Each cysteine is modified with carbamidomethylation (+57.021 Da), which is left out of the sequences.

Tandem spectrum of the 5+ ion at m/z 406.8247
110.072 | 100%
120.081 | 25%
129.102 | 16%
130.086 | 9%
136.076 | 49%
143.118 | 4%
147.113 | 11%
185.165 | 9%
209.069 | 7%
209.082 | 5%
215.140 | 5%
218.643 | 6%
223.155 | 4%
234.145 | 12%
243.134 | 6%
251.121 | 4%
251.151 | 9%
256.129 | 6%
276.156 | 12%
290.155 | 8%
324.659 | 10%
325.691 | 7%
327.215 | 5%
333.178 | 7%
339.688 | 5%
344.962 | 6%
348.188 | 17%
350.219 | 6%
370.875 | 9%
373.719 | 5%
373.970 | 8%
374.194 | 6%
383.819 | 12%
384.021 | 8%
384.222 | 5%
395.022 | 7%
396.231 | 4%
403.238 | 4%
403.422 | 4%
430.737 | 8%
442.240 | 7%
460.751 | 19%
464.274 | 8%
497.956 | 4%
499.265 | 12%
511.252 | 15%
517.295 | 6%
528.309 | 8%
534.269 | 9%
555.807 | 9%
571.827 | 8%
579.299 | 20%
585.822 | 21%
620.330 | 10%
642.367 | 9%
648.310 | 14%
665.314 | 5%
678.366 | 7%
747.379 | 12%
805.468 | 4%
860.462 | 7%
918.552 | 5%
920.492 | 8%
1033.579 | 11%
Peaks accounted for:
ion	m/z
y1	147.113
y2	234.145
y3	348.188
y4	511.252
y4++	256.129
y5	648.310
y5++	324.659
y6	747.379
y6++	374.194
y7	860.462
y7++	430.737
y8++	499.265
y8+++	333.178
y9++	555.807
y9+++	370.875
y10++	620.330
y16^5	383.819
b4	442.240
b5	579.299
b5++	290.155
b6	678.366
b6++	339.688
b7++	396.231
b8	920.492
b8++	460.751
b9	1033.579
b9++	517.295
b10++	585.822
b11++	642.367
y1-H2O	129.102
y1-NH3	130.086
prec-NH3^5	403.422
IE-CO internal	215.140
IH-CO internal	223.155
IE internal	243.134
IH internal	251.151
GIR internal	327.215
HVI internal	350.219
GIRH internal	464.274
immonium H	110.072
immonium Y	136.076
y16^5 isotope	384.021
y16^5 2nd isotope	384.222
Rank 1: DGIRHVIEIHIVHYNSK (99%)
Formula: C91H144N28O25 | Matched intensity: 77% | Bond coverage: 14 of 16 | Protein: Carbonic anhydrase 6 (CA6, P23280) | Position in protein: 129-145 | Protein's organism: Homo sapiens | Precursor neutral mass: 2029.087 Da

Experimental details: Sample source (organism): Homo sapiens. The sample: material: stimulated saliva; extract: LysC and trypsin digest; method: nano-LC C18 reversed phase, Q Exactive HF, top12 DDA HCD. The method of fragmentation was HCD.